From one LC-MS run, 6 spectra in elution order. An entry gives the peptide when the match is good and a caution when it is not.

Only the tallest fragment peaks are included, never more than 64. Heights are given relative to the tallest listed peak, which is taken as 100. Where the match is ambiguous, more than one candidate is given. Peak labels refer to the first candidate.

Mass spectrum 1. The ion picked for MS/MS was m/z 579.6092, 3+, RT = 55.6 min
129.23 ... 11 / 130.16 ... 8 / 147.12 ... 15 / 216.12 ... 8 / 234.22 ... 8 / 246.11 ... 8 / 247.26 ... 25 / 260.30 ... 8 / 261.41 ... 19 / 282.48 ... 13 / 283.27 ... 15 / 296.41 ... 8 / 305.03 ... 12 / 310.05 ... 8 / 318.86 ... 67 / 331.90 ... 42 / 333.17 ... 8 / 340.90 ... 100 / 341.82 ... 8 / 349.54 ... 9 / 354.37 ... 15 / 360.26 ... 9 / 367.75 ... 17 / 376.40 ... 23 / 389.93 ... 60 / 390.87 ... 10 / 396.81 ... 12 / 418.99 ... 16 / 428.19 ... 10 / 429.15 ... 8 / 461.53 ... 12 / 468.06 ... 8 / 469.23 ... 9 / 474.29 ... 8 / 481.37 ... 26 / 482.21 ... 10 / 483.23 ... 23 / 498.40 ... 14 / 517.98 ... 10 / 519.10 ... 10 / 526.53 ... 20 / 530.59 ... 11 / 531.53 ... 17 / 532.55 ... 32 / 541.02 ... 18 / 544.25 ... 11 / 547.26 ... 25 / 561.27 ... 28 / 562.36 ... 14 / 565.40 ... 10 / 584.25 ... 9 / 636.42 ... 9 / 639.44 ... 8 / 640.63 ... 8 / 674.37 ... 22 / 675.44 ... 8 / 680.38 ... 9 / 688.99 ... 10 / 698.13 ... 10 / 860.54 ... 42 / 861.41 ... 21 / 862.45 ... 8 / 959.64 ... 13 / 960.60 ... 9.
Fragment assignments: 147.12 is y1; 246.11 is y2; 360.26 is y3; 474.29 is y4; 561.27 is y5; 674.37 is y6; 860.54 is y8; 959.64 is y9; 331.90 is b5 2+; 389.93 is b6 2+; 468.06 is b8 2+; 532.55 is b9 2+; 544.25 is y5-NH3; 428.19 is b4-H3PO4; 283.27 is b5-H3PO4 2+; 340.90 is b6-H3PO4 2+; 418.99 is b8-H3PO4 2+; 483.23 is b9-H3PO4 2+; 680.38 is b6-H3PO4 or b12-H2O 2+; 547.26 is precursor-H3PO4 3+; 562.36 is y5 iso1; 675.44 is y6 iso1; 861.41 is y8 iso1; 960.60 is y9 iso1
Assignment: RS(+79.97)TTHDVGEISNNVK, outside chance, 35%; or RSTT(+79.97)HDVGEISNNVK, outside chance, 30%; or RST(+79.97)THDVGEISNNVK, outside chance, 30%

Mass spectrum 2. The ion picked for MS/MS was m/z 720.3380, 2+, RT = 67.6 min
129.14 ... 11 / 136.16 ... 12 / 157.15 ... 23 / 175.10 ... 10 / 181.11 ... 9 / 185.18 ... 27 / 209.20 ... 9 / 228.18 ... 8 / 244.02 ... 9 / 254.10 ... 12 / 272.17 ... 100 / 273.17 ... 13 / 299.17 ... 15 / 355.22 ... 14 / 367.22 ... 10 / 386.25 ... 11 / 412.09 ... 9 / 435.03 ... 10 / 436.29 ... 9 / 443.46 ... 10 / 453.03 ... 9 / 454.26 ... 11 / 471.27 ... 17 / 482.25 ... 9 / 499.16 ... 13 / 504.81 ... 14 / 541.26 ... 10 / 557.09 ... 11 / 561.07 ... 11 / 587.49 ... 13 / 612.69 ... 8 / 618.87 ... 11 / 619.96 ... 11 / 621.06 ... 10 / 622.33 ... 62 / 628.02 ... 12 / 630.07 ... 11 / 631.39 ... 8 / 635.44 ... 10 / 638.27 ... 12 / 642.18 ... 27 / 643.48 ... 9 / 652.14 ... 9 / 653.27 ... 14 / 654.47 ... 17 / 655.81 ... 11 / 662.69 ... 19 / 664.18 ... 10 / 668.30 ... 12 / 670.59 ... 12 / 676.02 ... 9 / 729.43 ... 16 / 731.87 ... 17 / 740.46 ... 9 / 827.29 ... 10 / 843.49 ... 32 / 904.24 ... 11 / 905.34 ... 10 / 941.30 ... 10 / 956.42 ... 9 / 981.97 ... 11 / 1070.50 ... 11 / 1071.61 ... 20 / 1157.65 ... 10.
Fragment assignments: 175.10 is y1; 453.03 is y3; 740.46 is y6; 827.29 is y7; 941.30 is y8; 185.18 is b2; 386.25 is b4; 499.16 is b5; 355.22 is y3-H3PO4; 454.26 is y4-H3PO4; 541.26 is y5-H3PO4; 622.33 is y5-NH3; 729.43 is y7-H3PO4; 843.49 is y8-H3PO4; 956.42 is y9-H3PO4; 1157.65 is y11-H3PO4; 482.25 is b5-NH3; 244.02 is a3; 157.15 is a2 or y1-H2O; 254.10 is b3-H2O or y2-H2O; 272.17 is y2 or b3; 471.27 is a5 or y8 2+; 1070.50 is b11-H3PO4 or y10-H3PO4
Assignment: SPSNLNSTSVT(+79.97)PR, secure, 99%

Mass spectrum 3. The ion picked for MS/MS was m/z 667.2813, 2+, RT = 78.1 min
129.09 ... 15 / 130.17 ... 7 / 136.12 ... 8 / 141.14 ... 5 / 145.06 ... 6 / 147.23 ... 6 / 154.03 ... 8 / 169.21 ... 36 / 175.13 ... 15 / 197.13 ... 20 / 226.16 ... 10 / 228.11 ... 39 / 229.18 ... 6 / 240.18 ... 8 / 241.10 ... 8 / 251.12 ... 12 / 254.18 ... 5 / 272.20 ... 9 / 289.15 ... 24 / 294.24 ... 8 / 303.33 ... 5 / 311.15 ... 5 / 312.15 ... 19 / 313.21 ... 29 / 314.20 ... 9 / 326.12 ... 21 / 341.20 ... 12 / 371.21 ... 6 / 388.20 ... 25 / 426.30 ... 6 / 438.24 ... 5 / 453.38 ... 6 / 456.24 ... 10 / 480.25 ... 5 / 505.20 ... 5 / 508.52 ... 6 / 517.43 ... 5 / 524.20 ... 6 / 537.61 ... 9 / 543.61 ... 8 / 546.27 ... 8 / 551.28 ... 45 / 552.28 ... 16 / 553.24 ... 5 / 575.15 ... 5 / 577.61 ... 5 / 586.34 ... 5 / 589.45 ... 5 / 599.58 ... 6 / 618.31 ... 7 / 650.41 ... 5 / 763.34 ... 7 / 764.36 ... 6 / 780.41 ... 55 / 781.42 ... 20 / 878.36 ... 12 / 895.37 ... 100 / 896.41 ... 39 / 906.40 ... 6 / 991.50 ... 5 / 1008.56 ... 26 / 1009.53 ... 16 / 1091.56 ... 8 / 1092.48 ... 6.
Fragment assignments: 175.13 is y1; 289.15 is y2; 388.20 is y3; 551.28 is y4; 780.41 is y6; 895.37 is y7; 1008.56 is y8; 145.06 is b2; 326.12 is b3; 272.20 is y2-NH3; 371.21 is y3-NH3; 763.34 is y6-NH3; 878.36 is y7-NH3; 991.50 is y8-NH3; 1091.56 is y9-H3PO4; 546.27 is y9-H3PO4 2+; 228.11 is b3-H3PO4; 341.20 is b4-H3PO4; 456.24 is b5-H3PO4; 136.12 is imm. Y; 552.28 is y4 iso1; 781.42 is y6 iso1; 896.41 is y7 iso1; 1009.53 is y8 iso1; 1092.48 is y9-H3PO4 iso1
Assignment: SGT(+79.97)LDNDYVNR, probable, 90%; or S(+79.97)GTLDNDYVNR, outside chance, 10%

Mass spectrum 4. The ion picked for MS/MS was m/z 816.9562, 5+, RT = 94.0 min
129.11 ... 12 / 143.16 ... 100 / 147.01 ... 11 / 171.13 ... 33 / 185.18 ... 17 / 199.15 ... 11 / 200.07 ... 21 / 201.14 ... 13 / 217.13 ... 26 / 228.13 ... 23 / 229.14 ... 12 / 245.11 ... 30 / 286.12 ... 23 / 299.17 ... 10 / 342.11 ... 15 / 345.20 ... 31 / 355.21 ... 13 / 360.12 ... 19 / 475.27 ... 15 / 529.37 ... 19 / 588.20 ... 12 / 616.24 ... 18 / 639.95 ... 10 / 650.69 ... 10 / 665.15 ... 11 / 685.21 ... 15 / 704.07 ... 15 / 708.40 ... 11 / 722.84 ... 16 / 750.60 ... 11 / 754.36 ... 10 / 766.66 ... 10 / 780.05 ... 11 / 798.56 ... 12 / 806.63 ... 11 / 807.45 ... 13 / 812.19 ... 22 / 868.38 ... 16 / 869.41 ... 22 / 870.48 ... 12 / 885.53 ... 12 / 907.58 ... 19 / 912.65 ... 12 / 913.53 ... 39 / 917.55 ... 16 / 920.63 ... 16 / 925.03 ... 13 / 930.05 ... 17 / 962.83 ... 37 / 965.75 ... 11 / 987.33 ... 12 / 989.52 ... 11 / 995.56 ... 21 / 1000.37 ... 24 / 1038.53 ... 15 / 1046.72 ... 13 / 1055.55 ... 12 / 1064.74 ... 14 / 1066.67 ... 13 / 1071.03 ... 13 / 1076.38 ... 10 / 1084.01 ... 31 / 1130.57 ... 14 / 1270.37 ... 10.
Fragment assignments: 147.01 is y1; 345.20 is y3; 529.37 is y5; 616.24 is y6; 869.41 is y9; 639.95 is y13 2+; 708.40 is y14 2+; 1270.37 is y24 2+; 171.13 is b2; 286.12 is b3; 129.11 is y1-H2O; 989.52 is y10-NH3; 143.16 is a2; 722.84 is y21 3+ or b13-H3PO4 2+; 870.48 is y9 iso1
Assignment: GIDEDDLNLNFT(+79.97)DDEEGHDNVNNHSQGHGPVSPSPTK, favoured, 80%; or GIDEDDLNLNFTDDEEGHDNVNNHS(+79.97)QGHGPVSPSPTK, outside chance, 10%

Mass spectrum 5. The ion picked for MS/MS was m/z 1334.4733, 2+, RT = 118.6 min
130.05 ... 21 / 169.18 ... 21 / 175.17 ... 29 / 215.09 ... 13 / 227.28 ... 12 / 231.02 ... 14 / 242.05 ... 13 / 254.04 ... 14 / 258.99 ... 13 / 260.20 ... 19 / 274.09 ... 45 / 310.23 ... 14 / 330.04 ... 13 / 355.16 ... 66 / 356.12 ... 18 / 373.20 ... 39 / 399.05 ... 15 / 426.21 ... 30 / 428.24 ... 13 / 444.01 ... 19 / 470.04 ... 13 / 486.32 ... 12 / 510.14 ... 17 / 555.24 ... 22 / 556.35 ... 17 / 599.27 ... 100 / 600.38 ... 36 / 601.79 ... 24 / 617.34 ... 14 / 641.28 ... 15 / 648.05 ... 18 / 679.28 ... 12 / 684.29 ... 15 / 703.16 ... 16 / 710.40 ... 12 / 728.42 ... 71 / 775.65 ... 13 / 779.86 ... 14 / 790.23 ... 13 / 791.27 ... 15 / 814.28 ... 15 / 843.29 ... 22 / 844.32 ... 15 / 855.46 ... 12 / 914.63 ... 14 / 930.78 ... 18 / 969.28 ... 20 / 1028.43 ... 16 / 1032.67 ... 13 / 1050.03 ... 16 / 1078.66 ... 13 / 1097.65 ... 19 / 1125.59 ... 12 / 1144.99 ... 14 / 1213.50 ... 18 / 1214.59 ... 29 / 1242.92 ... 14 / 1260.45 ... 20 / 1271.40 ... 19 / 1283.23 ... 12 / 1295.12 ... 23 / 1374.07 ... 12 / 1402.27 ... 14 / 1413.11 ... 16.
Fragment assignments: 175.17 is y1; 274.09 is y2; 373.20 is y3; 599.27 is y5; 728.42 is y6; 843.29 is y7; 1125.59 is y9; 258.99 is b2; 444.01 is b4; 710.40 is y6-H2O; 1213.50 is y10-H3PO4; 426.21 is b4-H2O; 555.24 is b5-H2O; 684.29 is b6-H2O; 231.02 is a2; 355.16 is y3-H2O or b3-H2O; 600.38 is y5 iso1
Assignment: EENAEEDDES(+79.97)EWS(+79.97)DDEPEVVR, probable, 95%

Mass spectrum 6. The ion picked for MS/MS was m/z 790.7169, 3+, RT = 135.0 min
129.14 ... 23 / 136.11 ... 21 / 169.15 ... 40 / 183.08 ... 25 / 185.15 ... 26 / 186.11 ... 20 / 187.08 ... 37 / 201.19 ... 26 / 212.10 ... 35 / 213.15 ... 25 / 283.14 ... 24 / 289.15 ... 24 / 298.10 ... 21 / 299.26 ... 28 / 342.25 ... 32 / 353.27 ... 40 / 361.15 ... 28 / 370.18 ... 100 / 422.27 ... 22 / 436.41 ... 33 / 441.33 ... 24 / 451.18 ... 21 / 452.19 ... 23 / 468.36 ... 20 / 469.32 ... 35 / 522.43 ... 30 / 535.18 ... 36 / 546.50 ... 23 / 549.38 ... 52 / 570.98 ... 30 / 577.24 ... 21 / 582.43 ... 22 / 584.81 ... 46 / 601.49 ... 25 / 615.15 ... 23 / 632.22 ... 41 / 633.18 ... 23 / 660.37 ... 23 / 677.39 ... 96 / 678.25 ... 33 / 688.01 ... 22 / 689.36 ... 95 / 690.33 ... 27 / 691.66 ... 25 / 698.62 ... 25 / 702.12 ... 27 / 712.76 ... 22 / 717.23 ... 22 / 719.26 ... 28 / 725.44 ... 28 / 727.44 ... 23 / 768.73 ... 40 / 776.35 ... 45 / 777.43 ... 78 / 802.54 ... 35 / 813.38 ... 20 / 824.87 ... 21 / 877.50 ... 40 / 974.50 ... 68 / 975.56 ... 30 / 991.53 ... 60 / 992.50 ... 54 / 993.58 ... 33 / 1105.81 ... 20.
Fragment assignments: 289.15 is y2; 436.41 is y3; 549.38 is y4; 677.39 is y5; 776.35 is y6; 877.50 is y7; 991.53 is y8; 601.49 is y10 2+; 185.15 is b2; 299.26 is b3; 370.18 is b4; 469.32 is b5; 632.22 is b6; 719.26 is b7; 660.37 is y5-NH3; 451.18 is b5-H2O; 452.19 is b5-NH3; 584.81 is b12-H3PO4 2+; 698.62 is b14-H3PO4 2+; 777.43 is y14-H3PO4 2+ or y13 2+; 136.11 is imm. Y; 678.25 is y5 iso1
Assignment: SPNAVYSPGES(+79.97)PLNTVQLFNR, probable, 90%; or SPNAVYS(+79.97)PGESPLNTVQLFNR, outside chance, 5%

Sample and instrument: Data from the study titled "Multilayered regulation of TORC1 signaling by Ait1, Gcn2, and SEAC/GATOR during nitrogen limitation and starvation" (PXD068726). The analysed material came from Saccharomyces cerevisiae. Proteins reduced/alkylated (TCEP, iodoacetamide), digested with LysC then trypsin, C18 desalted, phosphopeptides enriched with Ti(IV)-IMAC (flow-through kept for total protein); label-free LC-MS/MS on Orbitrap Fusion Lumos. Cleaved with trypsin. The instrument used was Orbitrap Fusion Lumos. Low-resolution MS/MS; allow 0.5 m/z on fragment masses.